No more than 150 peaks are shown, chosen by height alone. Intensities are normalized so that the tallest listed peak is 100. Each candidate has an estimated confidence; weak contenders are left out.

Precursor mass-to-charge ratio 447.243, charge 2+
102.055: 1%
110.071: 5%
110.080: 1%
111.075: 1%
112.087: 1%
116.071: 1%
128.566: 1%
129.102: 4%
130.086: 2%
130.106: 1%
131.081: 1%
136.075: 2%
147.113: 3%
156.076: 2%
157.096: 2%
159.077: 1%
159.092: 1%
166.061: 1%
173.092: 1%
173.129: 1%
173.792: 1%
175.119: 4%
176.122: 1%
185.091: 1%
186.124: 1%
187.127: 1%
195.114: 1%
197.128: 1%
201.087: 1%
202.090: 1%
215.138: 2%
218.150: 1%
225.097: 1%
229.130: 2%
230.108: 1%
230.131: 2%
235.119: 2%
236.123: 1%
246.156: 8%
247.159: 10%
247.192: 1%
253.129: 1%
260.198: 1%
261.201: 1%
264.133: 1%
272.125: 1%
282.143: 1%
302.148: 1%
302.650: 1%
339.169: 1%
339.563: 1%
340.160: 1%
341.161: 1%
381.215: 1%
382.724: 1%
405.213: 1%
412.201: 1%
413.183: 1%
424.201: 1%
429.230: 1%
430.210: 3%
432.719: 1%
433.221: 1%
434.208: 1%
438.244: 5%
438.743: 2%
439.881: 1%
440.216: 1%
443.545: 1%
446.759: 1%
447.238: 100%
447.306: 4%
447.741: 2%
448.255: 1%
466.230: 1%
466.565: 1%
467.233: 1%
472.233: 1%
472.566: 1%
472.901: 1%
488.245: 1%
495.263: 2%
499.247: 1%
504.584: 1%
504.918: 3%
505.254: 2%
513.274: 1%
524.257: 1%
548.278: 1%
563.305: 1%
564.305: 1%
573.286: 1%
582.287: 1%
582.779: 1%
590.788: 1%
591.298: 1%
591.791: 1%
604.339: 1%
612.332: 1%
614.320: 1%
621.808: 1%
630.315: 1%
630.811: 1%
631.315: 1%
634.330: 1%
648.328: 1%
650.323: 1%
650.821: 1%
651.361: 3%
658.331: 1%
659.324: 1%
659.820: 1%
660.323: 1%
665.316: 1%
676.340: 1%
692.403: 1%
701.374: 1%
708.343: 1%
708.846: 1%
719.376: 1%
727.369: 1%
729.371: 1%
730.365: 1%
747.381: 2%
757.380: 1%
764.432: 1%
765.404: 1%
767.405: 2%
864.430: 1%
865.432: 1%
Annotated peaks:
y1+	147.113
y2+	218.150
y3+	381.215
y5+	651.361
y6+	764.432
y6++	382.724
b4+	513.274
b5+	676.340
b6+	747.381
y1-H2O+	129.102
y1-NH3+	130.086
y5-NH3+	634.330
b3-H2O+	339.169
b4-H2O+	495.263
b5-H2O+	658.331
b5-NH3+	659.324
b6-H2O+	729.371
a1+	102.055
a2+	215.138
prec-H2O++	438.244
int NRYA	505.254
imm R-NH3	112.087
imm Y	136.075
y1-H2O+ iso1	130.106
prec-H2O++ iso1	438.743
Proposed sequence: ELNRYAK
P(correct): 0.90
Modifications: none | Elemental formula: C39H64N12O12 | Monoisotopic mass: 892.4767 Da | Intensity explained: 16% | Cleavages seen: 5 of 6 | From protein: Uncharacterized protein (Amuc_1100, B2UR41) | Precursor neutral mass: 892.471 Da | Stretches of unproven order: N3-R4

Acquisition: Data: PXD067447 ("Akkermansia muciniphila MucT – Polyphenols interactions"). The origin of the sample is Akkermansia muciniphila ATCC BAA-835. Sample details: strain: MucT (ATCC BAA-835); material: cells; medium: basal medium; treatment: vehicle control; time: 12 h. The peptides come from proteins digested with trypsin. Instrument: Orbitrap Exploris 480; fragmentation: HCD.